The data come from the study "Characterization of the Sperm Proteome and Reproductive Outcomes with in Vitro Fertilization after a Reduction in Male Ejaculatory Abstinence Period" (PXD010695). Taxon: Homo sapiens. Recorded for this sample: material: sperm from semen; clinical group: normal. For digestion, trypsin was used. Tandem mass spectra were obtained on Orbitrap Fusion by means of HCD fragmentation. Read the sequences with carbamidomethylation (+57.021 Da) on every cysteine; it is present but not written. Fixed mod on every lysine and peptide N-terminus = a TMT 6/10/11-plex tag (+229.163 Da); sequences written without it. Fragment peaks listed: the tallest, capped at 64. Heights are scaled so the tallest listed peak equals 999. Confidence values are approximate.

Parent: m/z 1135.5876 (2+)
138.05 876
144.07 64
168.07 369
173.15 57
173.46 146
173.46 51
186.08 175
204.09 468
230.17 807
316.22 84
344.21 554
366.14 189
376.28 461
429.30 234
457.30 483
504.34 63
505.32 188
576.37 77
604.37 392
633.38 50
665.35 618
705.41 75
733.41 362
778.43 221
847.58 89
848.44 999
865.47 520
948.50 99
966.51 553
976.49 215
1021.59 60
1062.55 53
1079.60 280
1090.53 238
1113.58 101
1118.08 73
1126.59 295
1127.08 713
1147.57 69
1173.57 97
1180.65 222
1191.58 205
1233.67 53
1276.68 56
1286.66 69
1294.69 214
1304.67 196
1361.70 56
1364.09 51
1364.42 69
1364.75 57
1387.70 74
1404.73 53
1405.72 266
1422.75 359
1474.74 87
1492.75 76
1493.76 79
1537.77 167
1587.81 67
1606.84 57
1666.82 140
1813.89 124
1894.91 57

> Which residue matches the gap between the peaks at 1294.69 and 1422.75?
Gap of 128.06 observed, consistent with residue mass 128.06 for glutamine (Q).

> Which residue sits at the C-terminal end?
Lysine, symbol K.

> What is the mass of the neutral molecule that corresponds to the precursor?
2269.161 Da, from (m/z − 1.00728) × 2.

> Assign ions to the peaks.
b5: 848.44
whole tag: 230.17
precursor-NH3(2+): 1127.08
y3: 665.35
b1: 344.21
y6: 966.51
y5: 865.47
b2: 457.30
y1: 376.28
b3: 604.37
b4: 733.41
y10: 1422.75
precursor-H2O(2+): 1126.59
y7: 1079.60
b10: 1405.72
b7: 1090.53
a2: 429.30
y8: 1180.65
y4: 778.43
b6: 976.49
y9: 1294.69
b8: 1191.58
b9: 1304.67
y2: 505.32
y11: 1537.77
y12: 1666.82
y13: 1813.89
y6-H2O: 948.50
b8-H2O: 1173.57
b11-H2O: 1474.74
a1: 316.22
b11 iso1: 1493.76
a3: 576.37
b11: 1492.75
a4: 705.41
b10-H2O: 1387.70
b9-H2O: 1286.66
b12-H2O: 1587.81
b14: 1894.91
y9-H2O: 1276.68
y10-H2O: 1404.73

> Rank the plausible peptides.
  NLFEDQNTLTSICEK | very high

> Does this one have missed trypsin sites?
No, none.